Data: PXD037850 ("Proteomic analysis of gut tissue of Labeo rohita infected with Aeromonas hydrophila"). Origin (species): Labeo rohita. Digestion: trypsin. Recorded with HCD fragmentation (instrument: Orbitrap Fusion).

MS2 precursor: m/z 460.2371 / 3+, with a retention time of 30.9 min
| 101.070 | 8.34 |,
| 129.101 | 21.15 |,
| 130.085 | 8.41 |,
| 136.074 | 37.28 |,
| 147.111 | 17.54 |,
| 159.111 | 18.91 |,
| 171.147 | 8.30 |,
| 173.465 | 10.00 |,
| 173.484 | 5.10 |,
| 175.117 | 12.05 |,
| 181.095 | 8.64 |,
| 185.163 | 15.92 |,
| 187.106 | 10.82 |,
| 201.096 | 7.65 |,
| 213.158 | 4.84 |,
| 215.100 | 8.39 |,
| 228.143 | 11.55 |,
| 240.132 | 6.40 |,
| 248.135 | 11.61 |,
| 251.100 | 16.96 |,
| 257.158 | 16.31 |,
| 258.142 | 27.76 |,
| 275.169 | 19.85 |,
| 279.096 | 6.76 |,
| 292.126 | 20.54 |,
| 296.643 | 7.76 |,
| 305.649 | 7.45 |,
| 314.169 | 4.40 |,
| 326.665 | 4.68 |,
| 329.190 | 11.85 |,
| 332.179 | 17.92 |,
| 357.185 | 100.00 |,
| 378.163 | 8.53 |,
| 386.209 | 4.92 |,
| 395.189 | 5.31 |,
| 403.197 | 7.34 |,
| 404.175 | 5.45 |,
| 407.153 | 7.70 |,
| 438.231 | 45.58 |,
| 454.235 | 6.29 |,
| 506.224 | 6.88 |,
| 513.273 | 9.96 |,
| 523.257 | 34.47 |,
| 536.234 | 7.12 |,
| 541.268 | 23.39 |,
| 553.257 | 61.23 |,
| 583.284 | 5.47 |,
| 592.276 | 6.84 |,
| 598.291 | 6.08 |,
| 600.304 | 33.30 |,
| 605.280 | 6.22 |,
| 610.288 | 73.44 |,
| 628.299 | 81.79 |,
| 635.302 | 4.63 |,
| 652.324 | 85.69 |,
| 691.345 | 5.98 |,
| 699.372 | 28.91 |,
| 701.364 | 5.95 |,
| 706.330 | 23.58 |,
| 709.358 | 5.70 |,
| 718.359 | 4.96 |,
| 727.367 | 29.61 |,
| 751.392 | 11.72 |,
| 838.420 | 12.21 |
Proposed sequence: RAEPSSVVDYQK, firm
PTMs: none
Error: +0.5 ppm
Cleavages seen: 10 of 11
Source protein: Annexin (H4Q32_018301, A0ABQ8LD50)
Location: 177-188
Taxon: Labeo rohita
Peaks accounted for: immonium Q = 101.070, y(1)-H2O = 129.101, y(1)-NH3 = 130.085, immonium Y = 136.074, y(1) = 147.111, int(SV-CO) = 159.111, int(SV) = 187.106, int(VD) = 215.100, b(2) = 228.143, int(DY-CO) = 251.100, y(2)-H2O = 257.158, y(2)-NH3 = 258.142, y(2) = 275.169, int(DY) = 279.096, int(YQ) = 292.126, b(6)-H2O++ = 305.649, int(VVD) = 314.169, y(5)++ = 326.665, a(3) = 329.190, b(3) = 357.185, int(VDY) = 378.163, int(DYQ) = 407.153, y(3) = 438.231, b(4) = 454.235, a(5) = 513.273, b(5)-H2O = 523.257, y(4)-NH3 = 536.234, b(5) = 541.268, y(4) = 553.257, a(6) = 600.304, b(6)-H2O = 610.288, b(6) = 628.299, y(5)-NH3 = 635.302, y(5) = 652.324, a(7) = 699.372, b(7)-H2O = 709.358, b(7) = 727.367, y(6) = 751.392, y(7) = 838.420